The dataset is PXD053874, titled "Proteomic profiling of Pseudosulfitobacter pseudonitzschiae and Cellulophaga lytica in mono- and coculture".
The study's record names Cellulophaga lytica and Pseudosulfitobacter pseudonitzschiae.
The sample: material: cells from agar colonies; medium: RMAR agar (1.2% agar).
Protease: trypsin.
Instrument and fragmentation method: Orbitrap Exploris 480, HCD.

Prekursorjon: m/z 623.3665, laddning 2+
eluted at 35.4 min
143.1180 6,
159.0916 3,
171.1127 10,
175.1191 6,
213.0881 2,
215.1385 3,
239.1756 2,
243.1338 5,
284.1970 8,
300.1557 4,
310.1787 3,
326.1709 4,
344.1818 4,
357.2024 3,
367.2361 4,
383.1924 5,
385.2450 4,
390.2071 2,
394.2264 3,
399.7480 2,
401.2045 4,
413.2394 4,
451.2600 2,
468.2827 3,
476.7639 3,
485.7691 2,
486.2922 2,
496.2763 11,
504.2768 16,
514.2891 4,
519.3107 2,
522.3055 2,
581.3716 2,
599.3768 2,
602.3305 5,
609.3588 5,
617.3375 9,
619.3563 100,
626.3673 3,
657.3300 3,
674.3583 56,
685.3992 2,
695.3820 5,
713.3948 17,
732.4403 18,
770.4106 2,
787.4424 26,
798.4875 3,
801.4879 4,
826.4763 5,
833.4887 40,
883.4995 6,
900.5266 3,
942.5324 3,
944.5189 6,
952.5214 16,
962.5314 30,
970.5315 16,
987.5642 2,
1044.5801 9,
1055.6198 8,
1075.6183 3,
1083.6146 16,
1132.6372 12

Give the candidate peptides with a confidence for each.
LGLETIPAYIR (99%)

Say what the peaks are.
143.1180 [a2], 171.1127 [b2], 175.1191 [y1], 215.1385 [internal-TI], 243.1338 [internal-LE], 284.1970 [b3], 300.1557 [internal-GLE], 310.1787 [y5^2], 326.1709 [internal-LET-H2O], 344.1818 [internal-LET], 385.2450 [a4], 401.2045 [internal-GLET], 413.2394 [b4], 486.2922 [a5], 496.2763 [b5-H2O], 514.2891 [b5], 522.3055 [y4], 602.3305 [y5-NH3], 609.3588 [b6-H2O], 619.3563 [y5], 732.4403 [y6], 833.4887 [y7], 944.5189 [y8-H2O], 962.5314 [y8], 1075.6183 [y9], 1132.6372 [y10]

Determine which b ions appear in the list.
b2, b3, b4 and b5.

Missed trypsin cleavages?
No, none.